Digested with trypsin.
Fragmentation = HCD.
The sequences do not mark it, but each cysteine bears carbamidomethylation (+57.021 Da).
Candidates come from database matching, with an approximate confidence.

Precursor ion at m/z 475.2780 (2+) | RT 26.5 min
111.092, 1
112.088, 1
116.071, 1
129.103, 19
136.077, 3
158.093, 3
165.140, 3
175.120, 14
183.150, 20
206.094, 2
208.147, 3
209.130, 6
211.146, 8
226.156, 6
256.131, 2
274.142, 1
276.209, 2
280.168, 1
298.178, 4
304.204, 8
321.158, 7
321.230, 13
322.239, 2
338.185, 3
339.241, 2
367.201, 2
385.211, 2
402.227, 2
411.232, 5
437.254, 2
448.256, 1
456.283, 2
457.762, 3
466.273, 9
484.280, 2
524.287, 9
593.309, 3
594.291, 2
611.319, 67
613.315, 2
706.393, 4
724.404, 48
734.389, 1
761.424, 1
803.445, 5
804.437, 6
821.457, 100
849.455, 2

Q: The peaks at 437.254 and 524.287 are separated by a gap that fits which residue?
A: It works out to 87.033, which fits serine (S) (residue mass 87.032).

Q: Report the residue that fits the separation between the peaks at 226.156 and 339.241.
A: Observed difference: 113.085. Matching residue: leucine or isoleucine (L/I). Residue mass: 113.084.

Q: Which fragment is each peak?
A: {"175.120": "y(1)", "338.185": "y(2)", "437.254": "y(3)", "524.287": "y(4)", "611.319": "y(5)", "724.404": "y(6)", "821.457": "y(7)", "411.232": "y(7)^2", "226.156": "b(2)", "339.241": "b(3)", "158.093": "y(1)-17", "321.158": "y(2)-17", "593.309": "y(5)-18", "594.291": "y(5)-17", "706.393": "y(6)-18", "803.445": "y(7)-18", "804.437": "y(7)-17", "402.227": "y(7)-18^2", "208.147": "b(2)-18", "209.130": "b(2)-17", "321.230": "b(3)-18", "298.178": "b(6)-17^2", "466.273": "precursor-18^2", "183.150": "internal PL-28", "211.146": "internal PL", "256.131": "internal SSV-18", "274.142": "internal SSV", "385.211": "internal PLSS", "484.280": "internal PLSSV", "112.088": "R-17 immonium", "136.077": "Y immonium"}

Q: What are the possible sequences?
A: KPLSSVYR
P(correct): 99%

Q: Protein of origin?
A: DNA-directed primase/polymerase protein (PRIMPOL, Q96LW4), residues 22 to 29.

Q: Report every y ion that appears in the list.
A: y1, y2, y3, y4, y5, y6 and y7.

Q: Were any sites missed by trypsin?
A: It has none.

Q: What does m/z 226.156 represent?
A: The annotation at m/z 226.156 is b(2), which stands for the first 2 residues (KP), charge 1+.